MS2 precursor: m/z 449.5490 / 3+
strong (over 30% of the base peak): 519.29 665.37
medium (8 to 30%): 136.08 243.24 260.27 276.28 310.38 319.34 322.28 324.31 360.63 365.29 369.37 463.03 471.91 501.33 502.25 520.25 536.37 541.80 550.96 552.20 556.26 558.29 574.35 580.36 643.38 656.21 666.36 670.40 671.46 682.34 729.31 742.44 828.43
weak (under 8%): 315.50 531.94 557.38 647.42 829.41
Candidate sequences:
#1 VHEGELYNETR, probability 99%
Formula: C57H87N17O21; Explained intensity: 58%; Backbone bonds with an ion: 4 of 10; From protein: Outer membrane protein assembly factor BamA (B9G79_11370, A0A1Z3N9I4); Organism: Bdellovibrio bacteriovorus; Observed mass: 1345.625 Da; Order not fixed by the main ion series: V1-L6, T10-R11
Assigned peaks:
- 519.29: y4
- 665.37: b6
- 276.28: y2
- 520.25: y4 isotope
- 536.37: b9^2+
- 471.91: b8^2+
- 502.25: y4-NH3
- 682.34: y5
- 666.36: b6 isotope
- 260.27: y4^2+
- 828.43: b7
- 136.08: immonium Y
- 324.31: b6-H2O^2+
- 463.03: y7^2+ or b8-H2O^2+
- 647.42: b6-H2O
- 829.41: b7 isotope

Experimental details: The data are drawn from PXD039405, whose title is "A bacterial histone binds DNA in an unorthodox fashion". The sample: organism: Bdellovibrio bacteriovorus; material: cells; extract: sucrose gradient top fraction (soluble cytosolic proteins); method: LTQ Orbitrap Velos, CID, 120 min stepped gradient. Digest: trypsin. Fragmentation technique: CID. Fragment m/z values are accurate only to about 0.5.